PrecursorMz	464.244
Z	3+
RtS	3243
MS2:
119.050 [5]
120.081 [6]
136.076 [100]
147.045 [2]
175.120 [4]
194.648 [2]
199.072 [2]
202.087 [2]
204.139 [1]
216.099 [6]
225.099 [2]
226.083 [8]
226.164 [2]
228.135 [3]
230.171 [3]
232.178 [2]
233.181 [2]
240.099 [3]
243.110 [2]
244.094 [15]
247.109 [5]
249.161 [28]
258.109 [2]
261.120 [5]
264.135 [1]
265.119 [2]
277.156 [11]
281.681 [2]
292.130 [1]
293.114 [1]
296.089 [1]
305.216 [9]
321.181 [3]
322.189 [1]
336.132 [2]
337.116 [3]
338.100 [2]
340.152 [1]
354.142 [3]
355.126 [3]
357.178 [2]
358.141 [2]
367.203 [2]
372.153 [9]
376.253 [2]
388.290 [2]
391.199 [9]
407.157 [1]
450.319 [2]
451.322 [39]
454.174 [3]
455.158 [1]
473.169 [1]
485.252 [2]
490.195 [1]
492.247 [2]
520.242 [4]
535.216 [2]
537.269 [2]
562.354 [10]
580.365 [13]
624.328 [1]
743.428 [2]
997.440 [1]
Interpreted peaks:
- Imm-Y, 136.08
- y1, 451.32
- a2, 249.16
- internal NE, 244.09
- y2, 580.37
- b2, 277.16
- y2-H2O, 562.35
- b3, 391.20
- intact tag, 305.22
- internal NEQ, 372.15
- internal NE-H2O, 226.08
- internal NE-CO, 216.10
- b4, 520.24
- internal NEQ-H2O, 354.14
- internal IN, 228.14
- internal EQ-H2O, 240.10
- internal YE-CO, 265.12
- y3, 743.43
- y1++, 226.16
- internal INE, 357.18
- internal NEQY, 535.22
- y2-H2O++, 281.68
- internal EQ, 258.11
- a4, 492.25
- internal QY-CO, 264.14
- internal QY, 292.13
- internal YE, 293.11
Top hit: YINEQYEK[TMTpro]
Chance of being right: 99%
Other possibilities: none in contention
Molecular formula: C57[13C]7H96N12[15N]2O20
Monoisotopic mass: 1389.7101 Da
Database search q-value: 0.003
Source protein: Neuronal-specific septin-3 (Septin3, Q9Z1S5)
Position in protein: 145-152
Species: Mus musculus
Measured neutral mass: 1389.710 Da
Order not fixed by the main ion series: Y1-I2

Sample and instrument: Sample organism: Mus musculus. Cortex synaptic (Triton-insoluble) fraction; urea/thiourea extraction, barocycler trypsin digestion, TMTpro 16plex labelling, high-pH reversed-phase fractionation with concatenation; nanoLC C18 on Orbitrap Eclipse with FAIMS (CV -45/-60/-75), HCD MS2. Experimental condition: strain: Ts65Dn x B6C3F1 offspring; material: cerebral cortex synaptic fraction; extract: Triton-insoluble synaptic fraction. Digestion: trypsin.